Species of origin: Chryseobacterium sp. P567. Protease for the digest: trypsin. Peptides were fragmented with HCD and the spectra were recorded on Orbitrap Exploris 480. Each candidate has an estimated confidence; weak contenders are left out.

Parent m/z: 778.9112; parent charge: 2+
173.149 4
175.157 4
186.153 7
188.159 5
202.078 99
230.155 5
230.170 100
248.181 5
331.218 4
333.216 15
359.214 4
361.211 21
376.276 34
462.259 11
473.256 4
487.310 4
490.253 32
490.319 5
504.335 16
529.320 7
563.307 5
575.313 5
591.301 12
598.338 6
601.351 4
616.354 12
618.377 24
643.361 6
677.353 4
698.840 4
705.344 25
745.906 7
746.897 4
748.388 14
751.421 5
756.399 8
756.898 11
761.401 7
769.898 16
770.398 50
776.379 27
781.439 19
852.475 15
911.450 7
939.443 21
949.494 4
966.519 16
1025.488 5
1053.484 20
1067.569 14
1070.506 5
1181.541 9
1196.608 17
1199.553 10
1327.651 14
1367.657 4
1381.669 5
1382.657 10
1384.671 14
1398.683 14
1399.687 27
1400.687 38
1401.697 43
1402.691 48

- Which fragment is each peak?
  230.17 is whole tag; 333.22 is a(1); 361.21 is b(1); 376.28 is y(1); 462.26 is a(2); 487.31 is y(2)-NH3; 490.25 is b(2); 504.34 is y(2); 563.31 is a(3); 591.30 is b(3); 601.35 is y(3)-NH3; 618.38 is y(3); 705.34 is b(4); 748.39 is a(5); 769.90 is p-H2O^2+; 770.40 is p-NH3^2+; 776.38 is b(5); 781.44 is y(4); 852.48 is y(5); 911.45 is a(6); 939.44 is b(6); 949.49 is y(6)-NH3; 966.52 is y(6); 1025.49 is a(7); 1053.48 is b(7); 1067.57 is y(7); 1181.54 is b(8); 1196.61 is y(8)

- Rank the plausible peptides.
  [TMT6plex]-METNAYNQK[TMT6plex], almost certain

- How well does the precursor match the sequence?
  Theory gives m/z 778.9108; the error is then +0.5 ppm.

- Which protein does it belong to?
  Uncharacterized protein (EG352_19655, A0A1Z3W8G5, Chryseobacterium indologenes), residues 1 to 9 (not unique: other genes encoding it, 2).